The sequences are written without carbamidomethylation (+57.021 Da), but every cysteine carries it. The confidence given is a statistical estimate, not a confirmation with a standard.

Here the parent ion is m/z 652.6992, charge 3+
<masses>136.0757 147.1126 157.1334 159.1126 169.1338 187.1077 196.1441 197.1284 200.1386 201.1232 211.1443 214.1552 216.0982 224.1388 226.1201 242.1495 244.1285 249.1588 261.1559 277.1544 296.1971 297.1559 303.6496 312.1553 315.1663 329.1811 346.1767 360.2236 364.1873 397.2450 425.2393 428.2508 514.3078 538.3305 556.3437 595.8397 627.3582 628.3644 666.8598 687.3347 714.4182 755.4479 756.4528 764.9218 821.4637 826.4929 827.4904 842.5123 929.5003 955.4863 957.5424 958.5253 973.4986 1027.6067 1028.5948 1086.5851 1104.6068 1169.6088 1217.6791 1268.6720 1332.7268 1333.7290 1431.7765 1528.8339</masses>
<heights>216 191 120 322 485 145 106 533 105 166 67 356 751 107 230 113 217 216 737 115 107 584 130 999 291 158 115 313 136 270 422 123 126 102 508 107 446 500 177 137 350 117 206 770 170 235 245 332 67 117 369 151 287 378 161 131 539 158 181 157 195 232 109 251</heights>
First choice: VSQLPVDIFDKGTPVVNK 99%
Modified residues: none | Formula: C89H146N22O27 | Monoisotopic mass: 1955.0728 Da | Mass error: +1.5 ppm | Protein match: ABC transporter substrate-binding protein (IGS65_001420, A0AAX1K2Z9) | Species: Streptococcus mutans
Fragment matches:
- 147.1126: y1
- 159.1126: a2
- 169.1338: internal PV-CO
- 187.1077: b2
- 197.1284: internal PV
- 211.1443: internal LP
- 214.1552: internal QL-CO
- 216.0982: internal SQ
- 242.1495: internal QL
- 244.1285: y2-NH3
- 261.1559: y2
- 296.1971: internal PVV
- 297.1559: b3-H2O
- 312.1553: internal PVD
- 315.1663: b3
- 329.1811: internal SQL
- 360.2236: y3
- 397.2450: internal TPVV
- 425.2393: internal LPVD
- 428.2508: b4
- 556.3437: y5
- 666.8598: y12 2+
- 687.3347: internal PVDIFD
- 714.4182: y7
- 764.9218: y14 2+
- 821.4637: y15 2+
- 842.5123: y8
- 957.5424: y9
- 1086.5851: y10-H2O
- 1104.6068: y10
- 1217.6791: y11
- 1332.7268: y12
- 1333.7290: y12 isotope
- 1431.7765: y13
- 1528.8339: y14

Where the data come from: The sample originates from Streptococcus mutans serotype C. Protease used: trypsin. Instrument = Q Exactive HF.